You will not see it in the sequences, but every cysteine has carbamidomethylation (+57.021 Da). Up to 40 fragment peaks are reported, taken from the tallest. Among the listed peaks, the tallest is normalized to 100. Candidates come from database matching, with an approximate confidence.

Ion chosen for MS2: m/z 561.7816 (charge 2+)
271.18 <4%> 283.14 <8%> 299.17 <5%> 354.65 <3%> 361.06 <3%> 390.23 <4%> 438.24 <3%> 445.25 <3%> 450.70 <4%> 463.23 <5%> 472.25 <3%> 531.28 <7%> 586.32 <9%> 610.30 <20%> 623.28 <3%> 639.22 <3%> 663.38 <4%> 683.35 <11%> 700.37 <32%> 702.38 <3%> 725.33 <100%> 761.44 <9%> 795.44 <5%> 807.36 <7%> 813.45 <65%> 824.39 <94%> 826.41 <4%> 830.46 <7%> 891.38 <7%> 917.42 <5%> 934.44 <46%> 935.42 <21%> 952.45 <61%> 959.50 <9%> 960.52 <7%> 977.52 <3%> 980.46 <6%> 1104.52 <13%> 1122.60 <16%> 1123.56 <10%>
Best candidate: GIQVDFNSSR - 99%
Modifications: none; Elemental formula: C47H75N15O17; Mass error: +1.9 ppm; Bonds covered: 5 of 9; Stretches of unproven order: G1-I2, N7-R10
Ion assignments:
271.18 <4%>[a3] 283.14 <8%>[?] 299.17 <5%>[b3] 354.65 <3%>[y6-NH3 2+] 361.06 <3%>[?] 390.23 <4%>[?] 438.24 <3%>[?] 445.25 <3%>[?] 450.70 <4%>[?] 463.23 <5%>[y4] 472.25 <3%>[?] 531.28 <7%>[?] 586.32 <9%>[?] 610.30 <20%>[y5] 623.28 <3%>[?] 639.22 <3%>[?] 663.38 <4%>[?] 683.35 <11%>[?] 700.37 <32%>[?] 702.38 <3%>[?] 725.33 <100%>[y6] 761.44 <9%>[?] 795.44 <5%>[?] 807.36 <7%>[y7-NH3] 813.45 <65%>[?] 824.39 <94%>[y7] 826.41 <4%>[?] 830.46 <7%>[?] 891.38 <7%>[?] 917.42 <5%>[?] 934.44 <46%>[y8-H2O] 935.42 <21%>[y8-NH3] 952.45 <61%>[y8] 959.50 <9%>[?] 960.52 <7%>[?] 977.52 <3%>[?] 980.46 <6%>[?] 1104.52 <13%>[?] 1122.60 <16%>[?] 1123.56 <10%>[?]

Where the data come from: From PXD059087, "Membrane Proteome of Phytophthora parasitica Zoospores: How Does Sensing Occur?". Derived from Phytophthora nicotianae. Conditions of this sample: material: zoospore flagella membrane fraction; time: zoospore stage; medium: V8 liquid medium, then 2% water agar for 7 days, zoospores released in water; extract: membrane-enriched (Mem-PER), SDS-PAGE gel band in-gel tryptic digest. Cleaved with trypsin. Source instrument: timsTOF Pro.